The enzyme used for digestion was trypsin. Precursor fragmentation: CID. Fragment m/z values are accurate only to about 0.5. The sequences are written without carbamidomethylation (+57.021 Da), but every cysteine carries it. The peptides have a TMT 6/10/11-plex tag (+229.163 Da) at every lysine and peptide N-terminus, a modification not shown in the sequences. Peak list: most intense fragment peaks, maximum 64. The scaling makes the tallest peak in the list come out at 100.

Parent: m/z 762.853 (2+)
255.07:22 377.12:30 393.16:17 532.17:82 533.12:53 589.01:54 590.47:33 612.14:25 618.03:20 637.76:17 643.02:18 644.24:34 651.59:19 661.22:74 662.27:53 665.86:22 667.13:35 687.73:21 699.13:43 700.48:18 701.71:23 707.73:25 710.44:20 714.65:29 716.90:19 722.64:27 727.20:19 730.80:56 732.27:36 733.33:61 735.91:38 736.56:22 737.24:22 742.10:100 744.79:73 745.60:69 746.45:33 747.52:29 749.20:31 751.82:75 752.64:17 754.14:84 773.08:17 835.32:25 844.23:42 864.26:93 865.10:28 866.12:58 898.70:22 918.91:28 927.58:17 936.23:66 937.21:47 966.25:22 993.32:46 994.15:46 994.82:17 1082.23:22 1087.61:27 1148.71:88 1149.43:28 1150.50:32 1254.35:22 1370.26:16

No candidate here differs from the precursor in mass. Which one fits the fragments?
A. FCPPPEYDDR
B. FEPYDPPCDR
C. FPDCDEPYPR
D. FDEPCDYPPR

Option C. How many b and y ions does each candidate match? 2 for A, 3 for B, 9 for C and 4 for D.

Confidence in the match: strong
Marked peaks:
* 255.07 = y2-17
* 377.12 = b1
* 532.17 = y4
* 661.22 = y5
* 749.20 = b4
* 754.14 = prec-18(2+)
* 864.26 = b5
* 865.10 = b5 iso1
* 936.23 = y7
* 937.21 = y7 iso1
* 993.32 = b6